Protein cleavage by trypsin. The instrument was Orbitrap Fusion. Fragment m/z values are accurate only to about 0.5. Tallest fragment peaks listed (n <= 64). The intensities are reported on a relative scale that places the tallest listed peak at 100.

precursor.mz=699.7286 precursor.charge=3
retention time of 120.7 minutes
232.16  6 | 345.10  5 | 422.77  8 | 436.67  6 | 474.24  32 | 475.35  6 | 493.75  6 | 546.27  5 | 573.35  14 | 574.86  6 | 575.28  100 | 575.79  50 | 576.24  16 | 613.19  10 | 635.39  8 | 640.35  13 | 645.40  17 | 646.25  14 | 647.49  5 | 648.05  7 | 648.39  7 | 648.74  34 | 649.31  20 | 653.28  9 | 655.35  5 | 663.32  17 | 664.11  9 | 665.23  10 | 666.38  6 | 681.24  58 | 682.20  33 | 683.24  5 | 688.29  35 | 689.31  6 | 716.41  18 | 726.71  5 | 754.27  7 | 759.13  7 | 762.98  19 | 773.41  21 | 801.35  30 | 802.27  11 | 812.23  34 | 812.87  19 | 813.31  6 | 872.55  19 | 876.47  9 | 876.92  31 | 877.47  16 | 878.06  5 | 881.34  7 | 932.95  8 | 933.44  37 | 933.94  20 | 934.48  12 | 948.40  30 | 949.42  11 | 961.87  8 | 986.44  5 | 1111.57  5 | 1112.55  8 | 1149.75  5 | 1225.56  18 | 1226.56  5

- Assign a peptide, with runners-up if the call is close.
  [TMTpro]-QIVAGVNYFLDVELGR
Estimated confidence: very high

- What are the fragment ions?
  232.16 -> y2, 345.10 -> y3, 474.24 -> y4, 475.35 -> y4 13C, 546.27 -> b2, 573.35 -> y5, 575.28 -> b8++, 613.19 -> y10++, 640.35 -> b9-H2O++ or b9-NH3++, 645.40 -> b3, 648.74 -> b9++, 663.32 -> y11++, 688.29 -> y6, 689.31 -> y6 13C, 716.41 -> b4, 726.71 -> y13++, 762.98 -> b11++, 773.41 -> b5, 801.35 -> y7, 802.27 -> y7 13C, 812.23 -> b12++, 872.55 -> b6, 876.92 -> b13++, 933.44 -> b14++, 948.40 -> y8, 949.42 -> y8 13C, 961.87 -> b15++, 986.44 -> b7, 1111.57 -> y9, 1149.75 -> b8, 1225.56 -> y10, 1226.56 -> y10 13C